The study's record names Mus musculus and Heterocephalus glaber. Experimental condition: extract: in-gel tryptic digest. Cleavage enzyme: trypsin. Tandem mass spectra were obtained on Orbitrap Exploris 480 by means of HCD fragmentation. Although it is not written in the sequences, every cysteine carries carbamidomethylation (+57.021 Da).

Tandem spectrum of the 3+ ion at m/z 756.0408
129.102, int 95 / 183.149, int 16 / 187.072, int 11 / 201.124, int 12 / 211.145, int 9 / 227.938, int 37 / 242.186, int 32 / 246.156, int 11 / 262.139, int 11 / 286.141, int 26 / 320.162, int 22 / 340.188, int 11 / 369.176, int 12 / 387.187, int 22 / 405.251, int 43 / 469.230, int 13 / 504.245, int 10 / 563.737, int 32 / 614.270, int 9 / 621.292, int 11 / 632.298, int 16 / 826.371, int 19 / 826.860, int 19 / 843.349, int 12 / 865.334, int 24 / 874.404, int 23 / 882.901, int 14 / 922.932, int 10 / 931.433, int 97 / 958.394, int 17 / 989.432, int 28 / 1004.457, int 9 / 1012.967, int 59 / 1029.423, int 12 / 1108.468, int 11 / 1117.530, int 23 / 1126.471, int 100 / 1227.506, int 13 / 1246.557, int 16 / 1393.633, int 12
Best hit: LKYPLEEFEKDNQQEEAR, secure, 99%
Matched intensity: 49%
Cleavages seen: 12 of 17
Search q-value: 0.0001
Measured neutral mass: 2265.101 Da
Order not shown by the fragments: L1-K2, N12-Q13, A17-R18
Fragment assignments:
m/z 183.149: internal PL-CO
m/z 211.145: internal PL
m/z 242.186: b2
m/z 246.156: y2
m/z 340.188: internal PLE
m/z 405.251: b3
m/z 469.230: internal PLEE
m/z 504.245: y4
m/z 621.292: y15 3+
m/z 632.298: y5
m/z 826.371: y13 2+
m/z 874.404: y7
m/z 882.901: y14 2+
m/z 922.932: y15-NH3 2+
m/z 931.433: y15 2+
m/z 989.432: y8
m/z 1004.457: y16-NH3 2+
m/z 1012.967: y16 2+
m/z 1117.530: y9
m/z 1246.557: y10
m/z 1393.633: y11